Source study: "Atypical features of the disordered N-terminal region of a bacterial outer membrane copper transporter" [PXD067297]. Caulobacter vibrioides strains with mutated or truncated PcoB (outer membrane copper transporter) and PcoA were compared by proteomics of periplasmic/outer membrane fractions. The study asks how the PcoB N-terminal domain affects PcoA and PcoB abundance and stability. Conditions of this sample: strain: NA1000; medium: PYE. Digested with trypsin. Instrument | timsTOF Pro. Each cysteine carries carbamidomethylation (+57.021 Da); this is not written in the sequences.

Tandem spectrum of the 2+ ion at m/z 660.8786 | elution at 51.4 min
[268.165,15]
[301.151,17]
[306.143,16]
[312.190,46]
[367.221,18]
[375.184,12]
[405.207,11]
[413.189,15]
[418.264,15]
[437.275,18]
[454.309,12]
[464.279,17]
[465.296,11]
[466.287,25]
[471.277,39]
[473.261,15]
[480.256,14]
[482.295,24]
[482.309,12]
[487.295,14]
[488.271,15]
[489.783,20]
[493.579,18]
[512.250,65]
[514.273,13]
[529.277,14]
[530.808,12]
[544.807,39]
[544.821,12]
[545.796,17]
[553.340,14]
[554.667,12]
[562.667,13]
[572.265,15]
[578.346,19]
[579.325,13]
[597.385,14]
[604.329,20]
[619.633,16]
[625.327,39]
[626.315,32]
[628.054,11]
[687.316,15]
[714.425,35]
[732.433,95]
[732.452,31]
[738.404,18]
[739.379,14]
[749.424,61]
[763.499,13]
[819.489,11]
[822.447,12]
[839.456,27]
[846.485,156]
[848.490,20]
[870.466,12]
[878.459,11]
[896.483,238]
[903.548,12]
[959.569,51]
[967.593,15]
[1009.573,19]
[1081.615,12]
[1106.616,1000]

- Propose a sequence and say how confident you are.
  TLPIGTIIHNIE - high, 99%

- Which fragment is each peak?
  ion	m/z
y3	375.184
y4	512.250
y5	625.327
y6	738.404
y7	839.456
y8	896.483
y9	1009.573
y10	1106.616
b3	312.190
b5	482.295
b10^2	530.808
y8-H2O	878.459
y10-H2O^2	544.807
b5-H2O	464.279
b11-H2O^2	578.346
internal-PIG	268.165